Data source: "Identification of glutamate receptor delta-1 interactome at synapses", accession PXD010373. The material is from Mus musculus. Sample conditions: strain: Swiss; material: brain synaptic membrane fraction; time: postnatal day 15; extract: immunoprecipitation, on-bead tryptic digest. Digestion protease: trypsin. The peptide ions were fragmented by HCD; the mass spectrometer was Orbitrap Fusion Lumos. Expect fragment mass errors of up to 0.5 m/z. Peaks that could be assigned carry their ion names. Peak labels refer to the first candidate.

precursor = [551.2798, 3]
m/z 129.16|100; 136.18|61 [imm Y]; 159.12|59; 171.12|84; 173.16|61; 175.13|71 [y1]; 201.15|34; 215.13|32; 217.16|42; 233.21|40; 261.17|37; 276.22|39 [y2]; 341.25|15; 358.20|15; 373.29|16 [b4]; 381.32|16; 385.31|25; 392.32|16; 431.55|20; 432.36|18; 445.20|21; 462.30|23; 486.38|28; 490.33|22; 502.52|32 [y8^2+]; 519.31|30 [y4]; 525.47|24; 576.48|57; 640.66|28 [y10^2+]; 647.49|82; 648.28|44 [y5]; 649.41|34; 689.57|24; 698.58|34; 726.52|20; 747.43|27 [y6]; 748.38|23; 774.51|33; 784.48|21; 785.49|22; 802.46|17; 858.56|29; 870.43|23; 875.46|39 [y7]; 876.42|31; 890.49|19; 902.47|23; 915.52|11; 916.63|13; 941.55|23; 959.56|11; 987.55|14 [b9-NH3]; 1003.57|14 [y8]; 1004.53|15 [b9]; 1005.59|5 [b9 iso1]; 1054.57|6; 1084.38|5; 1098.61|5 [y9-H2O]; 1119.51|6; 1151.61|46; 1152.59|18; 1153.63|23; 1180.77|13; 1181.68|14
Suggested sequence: GSLDYLKQVENETR
Certainty: 99%
Calculated mass: 1650.8213 Da | Share of listed intensity explained: 24% | Bond coverage: 8 of 13 | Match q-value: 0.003 | Neutral mass: 1650.818 Da